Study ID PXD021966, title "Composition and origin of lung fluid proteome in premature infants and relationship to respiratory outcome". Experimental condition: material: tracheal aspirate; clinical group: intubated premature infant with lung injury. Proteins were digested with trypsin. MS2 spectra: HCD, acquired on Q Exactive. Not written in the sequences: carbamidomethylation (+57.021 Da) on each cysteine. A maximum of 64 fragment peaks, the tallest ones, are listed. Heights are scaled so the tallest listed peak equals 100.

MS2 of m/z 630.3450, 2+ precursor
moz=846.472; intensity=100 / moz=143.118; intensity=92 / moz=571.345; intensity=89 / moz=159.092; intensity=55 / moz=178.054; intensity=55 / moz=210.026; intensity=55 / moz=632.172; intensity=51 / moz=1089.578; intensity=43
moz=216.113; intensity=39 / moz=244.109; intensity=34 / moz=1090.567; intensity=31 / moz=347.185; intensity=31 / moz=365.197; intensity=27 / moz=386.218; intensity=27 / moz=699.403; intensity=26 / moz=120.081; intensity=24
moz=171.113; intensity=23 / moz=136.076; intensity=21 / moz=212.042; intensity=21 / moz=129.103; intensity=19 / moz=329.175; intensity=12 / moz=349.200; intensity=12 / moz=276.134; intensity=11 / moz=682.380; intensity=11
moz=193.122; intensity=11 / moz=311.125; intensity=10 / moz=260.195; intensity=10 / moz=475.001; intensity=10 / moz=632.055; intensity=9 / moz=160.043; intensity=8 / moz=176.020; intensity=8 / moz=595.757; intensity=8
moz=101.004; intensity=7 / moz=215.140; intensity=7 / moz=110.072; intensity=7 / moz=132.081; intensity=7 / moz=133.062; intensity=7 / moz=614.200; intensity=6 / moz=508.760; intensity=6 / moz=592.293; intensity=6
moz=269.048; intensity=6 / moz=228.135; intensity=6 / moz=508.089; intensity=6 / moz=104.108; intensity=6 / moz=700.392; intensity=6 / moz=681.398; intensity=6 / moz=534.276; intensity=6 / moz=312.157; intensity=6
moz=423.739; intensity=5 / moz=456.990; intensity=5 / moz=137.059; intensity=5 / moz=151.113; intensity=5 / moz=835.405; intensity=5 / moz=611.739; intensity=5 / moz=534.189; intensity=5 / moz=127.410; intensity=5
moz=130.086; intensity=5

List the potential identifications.
GIGWFQPDVLK
Certainty: 99%
Next best: none close

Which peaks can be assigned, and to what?
120.081 (imm(F)), 129.103 (y1-H2O), 130.086 (y1-NH3), 143.118 (a2), 159.092 (imm(W)), 171.113 (b2), 216.113 (internal GW-CO), 228.135 (b3), 244.109 (internal GW), 260.195 (y2), 276.134 (internal FQ), 312.157 (internal PDV), 423.739 (y7^2), 571.345 (y5), 681.398 (y6-H2O), 682.380 (y6-NH3), 699.403 (y6), 846.472 (y7), 1089.578 (y9)

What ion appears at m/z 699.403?
Assignment for m/z 699.403: y6, i.e. the last 6 residues (QPDVLK), charge 1+.

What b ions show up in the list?
b2 and b3.

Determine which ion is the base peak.
The ion at m/z 846.472 is y7, corresponding to the last 7 residues (FQPDVLK), charge 1+.

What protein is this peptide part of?
BPI fold-containing family B member 1 (BPIFB1, Q8TDL5), residues 413 to 423.